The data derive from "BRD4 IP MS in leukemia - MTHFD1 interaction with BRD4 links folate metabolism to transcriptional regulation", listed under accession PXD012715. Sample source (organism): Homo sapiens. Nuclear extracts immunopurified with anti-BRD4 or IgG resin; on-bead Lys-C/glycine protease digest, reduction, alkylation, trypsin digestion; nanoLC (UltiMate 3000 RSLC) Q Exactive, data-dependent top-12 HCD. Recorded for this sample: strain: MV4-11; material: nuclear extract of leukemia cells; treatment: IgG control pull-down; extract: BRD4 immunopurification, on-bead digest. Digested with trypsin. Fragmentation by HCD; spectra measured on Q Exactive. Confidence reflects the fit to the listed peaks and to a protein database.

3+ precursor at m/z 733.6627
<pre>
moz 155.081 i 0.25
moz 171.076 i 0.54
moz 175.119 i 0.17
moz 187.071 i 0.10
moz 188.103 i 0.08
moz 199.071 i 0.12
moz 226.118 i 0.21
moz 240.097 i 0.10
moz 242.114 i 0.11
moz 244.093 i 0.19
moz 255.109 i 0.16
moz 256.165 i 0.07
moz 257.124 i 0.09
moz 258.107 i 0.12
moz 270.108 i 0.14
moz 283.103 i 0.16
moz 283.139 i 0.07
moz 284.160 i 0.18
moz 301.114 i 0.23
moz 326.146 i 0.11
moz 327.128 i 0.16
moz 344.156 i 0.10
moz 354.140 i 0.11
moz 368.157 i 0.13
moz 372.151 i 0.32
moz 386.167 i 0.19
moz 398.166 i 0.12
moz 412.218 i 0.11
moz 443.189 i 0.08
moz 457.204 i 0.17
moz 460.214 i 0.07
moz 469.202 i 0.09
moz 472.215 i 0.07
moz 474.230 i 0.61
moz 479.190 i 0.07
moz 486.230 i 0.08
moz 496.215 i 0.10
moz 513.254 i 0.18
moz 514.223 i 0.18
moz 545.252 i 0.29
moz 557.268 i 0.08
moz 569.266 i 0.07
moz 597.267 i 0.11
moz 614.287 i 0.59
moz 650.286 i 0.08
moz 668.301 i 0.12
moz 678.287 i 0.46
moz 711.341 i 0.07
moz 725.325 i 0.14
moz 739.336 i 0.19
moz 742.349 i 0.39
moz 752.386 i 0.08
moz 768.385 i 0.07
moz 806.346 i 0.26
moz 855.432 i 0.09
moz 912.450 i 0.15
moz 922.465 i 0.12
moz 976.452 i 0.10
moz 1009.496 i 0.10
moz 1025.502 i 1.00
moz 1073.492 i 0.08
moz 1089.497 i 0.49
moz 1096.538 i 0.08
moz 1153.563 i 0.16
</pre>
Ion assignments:
175.119	y1
474.230	y4
678.287	y6
806.346	y7
460.214	y8²⁺
976.452	y9
1089.497	y10
545.252	y10²⁺
244.093	b3
301.114	b4
372.151	b5
469.202	b6
597.267	b8
344.156	y3-NH3
457.204	y4-NH3
557.268	y5-CH4SO
614.287	y6-CH4SO
742.349	y7-CH4SO
855.432	y8-CH4SO
912.450	y9-CH4SO
1025.502	y10-CH4SO
513.254	y10-CH4SO²⁺
1096.538	y11-CH4SO
1153.563	y12-CH4SO
283.103	b4-H2O
354.140	b5-H2O
569.266	a8
226.118	GAP internal
240.097	P[+15.9949]GS-H2O internal
242.114	GAP[+15.9949] internal
257.124	QGA internal
258.107	P[+15.9949]GS internal
283.139	GAPG internal
284.160	P[+15.9949]GL internal
386.167	P[+15.9949]GSQ internal
412.218	P[+15.9949]GLQ internal
443.189	P[+15.9949]GSQG internal
514.223	P[+15.9949]GSQGA internal
Putative IDs:
1. GDAGAPGAP[+15.9949]GSQGAP[+15.9949]GLQGM[+15.9949]P[+15.9949]GER, likely
Measured neutral mass: 2197.966 Da